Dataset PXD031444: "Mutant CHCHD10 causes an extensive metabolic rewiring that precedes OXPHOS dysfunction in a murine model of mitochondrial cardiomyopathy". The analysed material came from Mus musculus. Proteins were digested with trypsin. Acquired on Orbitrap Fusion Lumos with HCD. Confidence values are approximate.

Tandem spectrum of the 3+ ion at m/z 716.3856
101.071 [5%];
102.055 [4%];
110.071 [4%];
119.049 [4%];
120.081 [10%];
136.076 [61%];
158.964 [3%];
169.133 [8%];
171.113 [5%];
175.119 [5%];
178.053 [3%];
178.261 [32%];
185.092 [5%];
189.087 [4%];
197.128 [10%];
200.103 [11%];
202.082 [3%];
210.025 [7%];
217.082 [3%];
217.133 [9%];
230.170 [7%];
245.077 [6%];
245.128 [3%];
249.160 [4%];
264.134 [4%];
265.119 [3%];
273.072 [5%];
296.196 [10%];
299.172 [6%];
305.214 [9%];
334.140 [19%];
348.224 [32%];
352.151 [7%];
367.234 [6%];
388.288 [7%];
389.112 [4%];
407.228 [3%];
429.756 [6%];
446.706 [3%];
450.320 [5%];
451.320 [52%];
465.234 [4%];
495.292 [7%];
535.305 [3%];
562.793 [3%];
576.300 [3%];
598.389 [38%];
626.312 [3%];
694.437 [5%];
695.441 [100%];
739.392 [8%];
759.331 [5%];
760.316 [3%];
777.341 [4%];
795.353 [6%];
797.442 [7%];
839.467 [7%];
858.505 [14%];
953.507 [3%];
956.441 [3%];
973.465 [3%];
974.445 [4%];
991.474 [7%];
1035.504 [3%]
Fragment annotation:
101.071 immonium Q
102.055 immonium E
120.081 immonium F
136.076 immonium Y
169.133 PV-CO internal
171.113 VA internal
189.087 b(2)
197.128 PV internal
200.103 AQ internal
202.082 NS internal
217.082 SE internal
217.133 PF-CO internal
245.128 PF internal
265.119 TY internal
296.196 PVV internal
299.172 VAQ internal
305.214 whole tag
334.140 b(3)-H2O
348.224 y(3)^2+
352.151 b(3)
367.234 PVVA internal
429.756 y(4)^2+
451.320 y(1)
465.234 b(4)
495.292 PVVAQ internal
598.389 y(2)
695.441 y(3)
777.341 b(7)-H2O
795.353 b(7)
858.505 y(4)
973.465 b(9)-H2O
974.445 b(9)-NH3
991.474 b(9)
Candidate sequences:
* STYLNSEPVVAQYPFK[TMTpro] - high
Modified residues: a TMTpro tag on K16; Elemental formula: C94[13C]7H152N20[15N]2O29; Monoisotopic mass: 2146.1271 Da; Precursor mass error: +3.7 ppm; Cleavages seen: 9 of 15; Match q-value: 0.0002; Protein: Titin (Ttn, A2ASS6); Species: Mus musculus; Observed mass: 2146.135 Da